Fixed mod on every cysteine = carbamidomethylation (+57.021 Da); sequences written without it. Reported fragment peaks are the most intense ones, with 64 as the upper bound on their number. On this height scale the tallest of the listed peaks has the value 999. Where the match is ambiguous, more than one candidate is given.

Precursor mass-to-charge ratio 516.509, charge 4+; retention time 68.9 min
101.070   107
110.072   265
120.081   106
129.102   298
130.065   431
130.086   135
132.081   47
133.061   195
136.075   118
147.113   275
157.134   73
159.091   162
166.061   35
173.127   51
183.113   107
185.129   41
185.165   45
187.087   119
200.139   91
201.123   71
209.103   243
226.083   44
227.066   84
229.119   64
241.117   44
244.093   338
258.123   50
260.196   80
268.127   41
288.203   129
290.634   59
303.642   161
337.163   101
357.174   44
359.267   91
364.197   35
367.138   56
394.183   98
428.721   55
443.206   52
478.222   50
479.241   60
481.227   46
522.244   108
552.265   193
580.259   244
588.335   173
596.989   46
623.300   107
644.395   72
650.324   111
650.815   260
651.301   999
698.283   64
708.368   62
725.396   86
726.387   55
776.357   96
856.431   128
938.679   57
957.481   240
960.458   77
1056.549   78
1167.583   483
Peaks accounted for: immonium Q = 101.070, immonium H = 110.072, y1-H2O = 129.102, y1-NH3 = 130.086, y1 = 147.113, internal AL-CO = 157.134, immonium W = 159.091, internal VT-CO = 173.127, internal VT-H2O = 183.113, internal AL = 185.129, internal VT = 201.123, b2 = 209.103, internal LD = 229.119, internal DQ = 244.093, internal WA = 258.123, y2 = 260.196, b5^2+ = 290.634, b3 = 337.163, internal LDQ = 357.174, y3 = 359.267, internal HND = 367.138, b4 = 394.183, y7^2+ = 428.721, internal QGWA = 443.206, y8^2+ = 479.241, a5 = 552.265, b5 = 580.259, y5 = 588.335, a6 = 623.300, y11^2+ = 650.324, b6 = 651.301, y6-NH3 = 708.368, y6 = 725.396, y7 = 856.431, y8 = 957.481, y9 = 1056.549, y10-NH3 = 1167.583
Matches:
#1 AHQGWALDQVTMHNDVLK - 0.99
Backbone bonds with an ion: 14 of 17
Protein: Male fertility factor kl3 (kl-3, A8Y5B7)
Position in protein: 4470-4487
Organism: Drosophila melanogaster
Neutral mass: 2062.007 Da
Order not fixed by the main ion series: A1-H2, D8-Q9, N14-D15

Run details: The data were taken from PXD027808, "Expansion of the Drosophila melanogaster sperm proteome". Taxon: Drosophila melanogaster. Sample details: strain: w1118; material: sperm from seminal vesicles; time: 7 days old; medium: cornmeal medium. Digestion protease: trypsin. Run on Q Exactive.